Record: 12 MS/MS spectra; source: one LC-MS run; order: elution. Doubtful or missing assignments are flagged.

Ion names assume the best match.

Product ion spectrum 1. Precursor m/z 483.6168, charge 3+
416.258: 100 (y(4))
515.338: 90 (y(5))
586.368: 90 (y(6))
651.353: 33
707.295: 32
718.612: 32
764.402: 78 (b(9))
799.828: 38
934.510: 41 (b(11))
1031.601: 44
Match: KAPGGAPANVAVGIAR 90%
Order not shown by the fragments: K1-N9, G13-R16

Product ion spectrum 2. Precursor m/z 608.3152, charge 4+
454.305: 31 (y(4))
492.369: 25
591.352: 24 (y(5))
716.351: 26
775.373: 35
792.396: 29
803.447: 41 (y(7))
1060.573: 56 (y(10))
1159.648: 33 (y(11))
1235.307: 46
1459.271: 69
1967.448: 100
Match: YETPAHTDIDKVGVTPDHPLPK 60% or another sequence or form 40%

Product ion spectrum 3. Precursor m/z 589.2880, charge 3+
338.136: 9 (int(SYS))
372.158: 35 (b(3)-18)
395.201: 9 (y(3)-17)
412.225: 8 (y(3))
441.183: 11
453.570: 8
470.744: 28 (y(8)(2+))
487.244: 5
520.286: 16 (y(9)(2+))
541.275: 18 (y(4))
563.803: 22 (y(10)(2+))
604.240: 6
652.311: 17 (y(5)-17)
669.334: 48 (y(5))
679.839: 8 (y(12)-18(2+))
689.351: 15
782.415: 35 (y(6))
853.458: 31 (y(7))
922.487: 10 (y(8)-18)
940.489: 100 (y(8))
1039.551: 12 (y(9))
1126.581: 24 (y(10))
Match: ELM[Oxidation]SYSVSAIQEQHK 99%
Order not shown by the fragments: E1-Y5, Q13-K15

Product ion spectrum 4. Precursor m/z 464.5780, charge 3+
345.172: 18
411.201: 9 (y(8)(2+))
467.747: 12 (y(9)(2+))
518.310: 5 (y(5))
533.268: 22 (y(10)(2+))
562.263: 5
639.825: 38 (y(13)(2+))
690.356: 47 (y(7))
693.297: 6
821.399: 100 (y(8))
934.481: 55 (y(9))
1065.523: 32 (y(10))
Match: IGGVMIMGDRGTGK 90%
Order not shown by the fragments: G2-V4, G8-D9, R10-K14

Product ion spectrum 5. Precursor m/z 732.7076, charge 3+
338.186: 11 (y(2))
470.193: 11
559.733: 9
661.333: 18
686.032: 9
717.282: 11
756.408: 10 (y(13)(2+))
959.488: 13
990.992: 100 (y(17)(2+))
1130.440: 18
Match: SKPENELATLNGVM[Oxidation]KTEYR 60% or another sequence or form 40%

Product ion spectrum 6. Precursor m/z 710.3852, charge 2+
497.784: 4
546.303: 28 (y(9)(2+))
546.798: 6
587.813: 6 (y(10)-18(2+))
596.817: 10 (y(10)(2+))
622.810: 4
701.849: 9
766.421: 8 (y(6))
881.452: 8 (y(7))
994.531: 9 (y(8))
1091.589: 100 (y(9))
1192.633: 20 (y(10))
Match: NLTPLDSQFKTR 90%
Order not shown by the fragments: N1-L2, S7-R12

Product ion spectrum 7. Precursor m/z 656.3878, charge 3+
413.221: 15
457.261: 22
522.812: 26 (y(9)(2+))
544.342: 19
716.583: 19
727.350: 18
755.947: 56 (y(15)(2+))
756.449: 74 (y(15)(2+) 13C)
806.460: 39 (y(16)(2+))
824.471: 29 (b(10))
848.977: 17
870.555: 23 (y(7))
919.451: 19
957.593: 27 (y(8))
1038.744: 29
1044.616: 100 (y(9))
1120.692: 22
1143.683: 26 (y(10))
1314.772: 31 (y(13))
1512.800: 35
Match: GGLKTPVGGGVSSLNVQLRK 90%
Order not shown by the fragments: G1-K4, P6-V7, L14-K20

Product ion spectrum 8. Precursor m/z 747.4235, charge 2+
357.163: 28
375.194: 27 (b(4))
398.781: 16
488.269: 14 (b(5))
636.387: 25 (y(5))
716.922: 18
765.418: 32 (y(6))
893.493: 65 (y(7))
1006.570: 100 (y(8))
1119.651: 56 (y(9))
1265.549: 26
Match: SSSILIQEGLYRK 90%
Order not shown by the fragments: S1-I4, G9-K13

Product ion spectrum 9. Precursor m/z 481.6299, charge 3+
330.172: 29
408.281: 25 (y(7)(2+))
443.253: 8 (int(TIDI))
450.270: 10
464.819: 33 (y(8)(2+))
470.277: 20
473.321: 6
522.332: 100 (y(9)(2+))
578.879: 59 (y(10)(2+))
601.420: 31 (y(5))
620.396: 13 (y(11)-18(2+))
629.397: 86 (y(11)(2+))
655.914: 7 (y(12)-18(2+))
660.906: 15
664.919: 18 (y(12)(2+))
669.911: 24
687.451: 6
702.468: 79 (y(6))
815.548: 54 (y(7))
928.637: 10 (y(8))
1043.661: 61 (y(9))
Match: NATIDILTGLKRK 99%
Order not shown by the fragments: G9-K13

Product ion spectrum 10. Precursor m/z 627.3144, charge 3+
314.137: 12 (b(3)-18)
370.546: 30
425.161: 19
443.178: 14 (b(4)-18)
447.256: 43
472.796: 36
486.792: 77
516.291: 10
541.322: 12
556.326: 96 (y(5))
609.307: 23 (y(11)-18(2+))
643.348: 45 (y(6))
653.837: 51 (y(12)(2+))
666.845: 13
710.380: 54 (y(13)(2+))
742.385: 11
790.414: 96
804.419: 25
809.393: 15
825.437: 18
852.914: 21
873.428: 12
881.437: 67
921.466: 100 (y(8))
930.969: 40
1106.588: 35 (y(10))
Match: ETTEIAEGKMFSPGNLR 90%
Order not shown by the fragments: E1-E4, A6-E7, G8-K9, M10-F11, P13-R17

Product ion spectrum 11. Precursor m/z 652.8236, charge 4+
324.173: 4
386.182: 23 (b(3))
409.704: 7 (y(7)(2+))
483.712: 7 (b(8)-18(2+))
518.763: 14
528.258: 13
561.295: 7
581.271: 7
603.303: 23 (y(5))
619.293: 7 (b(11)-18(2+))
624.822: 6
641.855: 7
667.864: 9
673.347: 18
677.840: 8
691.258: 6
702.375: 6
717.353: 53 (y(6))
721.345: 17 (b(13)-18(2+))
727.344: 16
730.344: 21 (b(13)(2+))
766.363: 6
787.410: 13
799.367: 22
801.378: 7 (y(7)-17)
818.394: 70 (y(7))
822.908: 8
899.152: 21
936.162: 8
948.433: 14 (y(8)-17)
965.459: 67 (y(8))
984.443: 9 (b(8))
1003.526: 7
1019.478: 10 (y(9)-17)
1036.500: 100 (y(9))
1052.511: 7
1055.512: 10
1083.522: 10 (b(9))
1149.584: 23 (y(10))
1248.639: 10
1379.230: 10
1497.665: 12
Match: FTHPEDKEVATGFIAFTNSFHGR 90%
Order not shown by the fragments: F1-H3, P4-E8, A10-F13, S19-R23

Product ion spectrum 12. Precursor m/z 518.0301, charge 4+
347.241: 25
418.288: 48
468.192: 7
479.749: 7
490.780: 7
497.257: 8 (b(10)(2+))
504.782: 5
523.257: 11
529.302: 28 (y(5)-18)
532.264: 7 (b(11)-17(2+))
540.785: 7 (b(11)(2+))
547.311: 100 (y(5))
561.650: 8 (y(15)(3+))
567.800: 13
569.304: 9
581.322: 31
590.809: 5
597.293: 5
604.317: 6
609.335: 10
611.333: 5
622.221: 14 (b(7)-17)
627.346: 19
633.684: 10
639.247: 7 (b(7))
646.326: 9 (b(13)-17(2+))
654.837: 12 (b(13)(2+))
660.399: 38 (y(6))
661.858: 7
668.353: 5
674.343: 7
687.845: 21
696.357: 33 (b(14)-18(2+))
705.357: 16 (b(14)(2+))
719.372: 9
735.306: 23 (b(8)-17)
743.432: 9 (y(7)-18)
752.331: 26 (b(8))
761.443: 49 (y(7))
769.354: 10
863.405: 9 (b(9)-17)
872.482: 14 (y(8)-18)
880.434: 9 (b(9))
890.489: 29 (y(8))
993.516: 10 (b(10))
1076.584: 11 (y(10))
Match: GNAGSHDLKLSVETLEALSK 99%
Order not shown by the fragments: G1-S5, H6-D7, E16-K20

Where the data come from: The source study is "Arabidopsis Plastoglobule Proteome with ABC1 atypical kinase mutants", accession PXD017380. Material from Arabidopsis thaliana was analysed. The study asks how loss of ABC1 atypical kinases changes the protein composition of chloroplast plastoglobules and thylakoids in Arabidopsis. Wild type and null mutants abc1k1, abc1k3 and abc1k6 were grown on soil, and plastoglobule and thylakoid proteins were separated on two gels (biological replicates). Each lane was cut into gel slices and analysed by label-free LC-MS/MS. Conditions of this sample: strain: Col-0; time: 2.5 weeks growth; medium: soil, 16 hour photoperiod. The digesting enzyme was trypsin. The spectra were recorded on Q Exactive.